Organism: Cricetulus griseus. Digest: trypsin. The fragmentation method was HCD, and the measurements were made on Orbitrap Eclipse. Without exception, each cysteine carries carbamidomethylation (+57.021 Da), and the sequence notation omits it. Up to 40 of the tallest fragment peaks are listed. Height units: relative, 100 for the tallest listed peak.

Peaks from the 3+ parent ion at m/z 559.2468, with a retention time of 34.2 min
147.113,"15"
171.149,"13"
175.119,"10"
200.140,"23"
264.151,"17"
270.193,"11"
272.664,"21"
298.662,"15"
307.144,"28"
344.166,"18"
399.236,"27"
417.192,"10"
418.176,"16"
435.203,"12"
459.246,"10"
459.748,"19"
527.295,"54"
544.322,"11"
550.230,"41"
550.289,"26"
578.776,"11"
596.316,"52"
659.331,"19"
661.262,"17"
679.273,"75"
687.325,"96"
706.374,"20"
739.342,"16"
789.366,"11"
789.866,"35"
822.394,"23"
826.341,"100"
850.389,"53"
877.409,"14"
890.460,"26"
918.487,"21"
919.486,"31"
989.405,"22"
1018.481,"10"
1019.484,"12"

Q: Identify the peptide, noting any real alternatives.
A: RIEQCYFEDQCK
Confidence: 99%
Not ruled out: none close

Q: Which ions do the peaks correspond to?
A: y1+ (147.113) | b4++ (264.151) | b2+ (270.193) | y2+ (307.144) | b5++ (344.166) | b3+ (399.236) | y3-H2O+ (417.192) | y3-NH3+ (418.176) | y3+ (435.203) | b4+ (527.295) | y4+ (550.230) | a5+ (659.331) | y5-H2O+ (661.262) | y5+ (679.273) | b5+ (687.325) | a6+ (822.394) | y6+ (826.341) | b6+ (850.389) | y7+ (989.405)

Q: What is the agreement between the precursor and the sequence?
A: A theoretical m/z of 559.2450 puts the error at +3.3 ppm.